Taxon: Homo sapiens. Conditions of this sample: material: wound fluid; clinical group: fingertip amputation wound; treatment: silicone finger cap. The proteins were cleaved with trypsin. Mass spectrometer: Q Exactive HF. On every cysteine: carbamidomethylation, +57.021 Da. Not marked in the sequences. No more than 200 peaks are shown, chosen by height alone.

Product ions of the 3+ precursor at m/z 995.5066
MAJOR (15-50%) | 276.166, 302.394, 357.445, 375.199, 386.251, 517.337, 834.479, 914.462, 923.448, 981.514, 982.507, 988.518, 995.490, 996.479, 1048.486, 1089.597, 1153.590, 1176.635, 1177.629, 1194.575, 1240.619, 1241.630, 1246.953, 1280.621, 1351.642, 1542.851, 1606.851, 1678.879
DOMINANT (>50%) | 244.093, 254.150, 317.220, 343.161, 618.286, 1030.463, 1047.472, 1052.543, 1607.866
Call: DQVNTFDNIFIAPVGISTAM(+15.99)GM(+15.99)ISLGLK
Reliability: probable
Modifications: oxidation on M20 and oxidation on M22
Monoisotopic mass: 2983.5035 Da
Cleavages seen: 11 of 27
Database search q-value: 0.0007
Organism: Homo sapiens
Residues the ladder does not order: D1-Q2, N4-I9, F10-A12, P13-I16, G21-I23, S24-L25, G26-K28
Peak annotations: 317.22 -> y3; 517.34 -> y5; 834.48 -> y8; 981.51 -> y9; 1052.54 -> y10; 1153.59 -> y11; 1240.62 -> y12; 1606.85 -> y16; 244.09 -> b2; 343.16 -> b3; 1047.47 -> b9; 1089.60 -> y11-CH4SO; 1176.64 -> y12-CH4SO; 1542.85 -> y16-CH4SO; 1030.46 -> b9-NH3; 254.15 -> int(PVG); 375.20 -> int(NIF); 1177.63 -> y12-CH4SO M+1; 1241.63 -> y12 M+1; 1607.87 -> y16 M+1